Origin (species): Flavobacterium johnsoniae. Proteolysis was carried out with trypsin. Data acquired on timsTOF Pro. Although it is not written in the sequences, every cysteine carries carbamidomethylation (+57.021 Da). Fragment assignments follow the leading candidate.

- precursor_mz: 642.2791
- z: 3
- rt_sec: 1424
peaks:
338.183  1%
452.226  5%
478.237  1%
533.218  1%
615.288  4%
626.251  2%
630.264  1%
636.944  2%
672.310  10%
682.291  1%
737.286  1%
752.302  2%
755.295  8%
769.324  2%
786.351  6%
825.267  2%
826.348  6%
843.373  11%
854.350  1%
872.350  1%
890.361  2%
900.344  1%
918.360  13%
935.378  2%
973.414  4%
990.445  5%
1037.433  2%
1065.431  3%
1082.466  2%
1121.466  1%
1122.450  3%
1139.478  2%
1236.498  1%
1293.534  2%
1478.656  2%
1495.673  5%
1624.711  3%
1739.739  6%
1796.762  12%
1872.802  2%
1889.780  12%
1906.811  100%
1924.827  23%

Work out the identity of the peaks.
y2 +YR (338.18); y3 +N (452.23); y4 +Y (615.29); y5 +G (672.31); y6 +N (786.35); y7 +G (843.37); y8 +F (990.45); y12 (1495.67); y13 +E (1624.71); y14 +D (1739.74); y15 +G (1796.76); b8 (935.38); b9 +F (1082.47); b10 +G (1139.48); y6-NH3 (769.32); y7-NH3 (826.35); y8-NH3 (973.41); y12-NH3 (1478.66); y15-NH3++ (890.36); b6-NH3 (626.25); b7-NH3 (755.30); b8-NH3 (918.36); b9-NH3 (1065.43); b9-NH3++ (533.22); b10-H2O (1121.47); b10-NH3 (1122.45); b11-NH3 (1236.50); p (1924.83)

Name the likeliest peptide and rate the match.
- QGDEGREYFGNGYNYR, probability 99%

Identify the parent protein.
Outer membrane protein beta-barrel domain-containing protein (SAMN05444388_101864, A0A1M5HHW4), residues 74 to 89.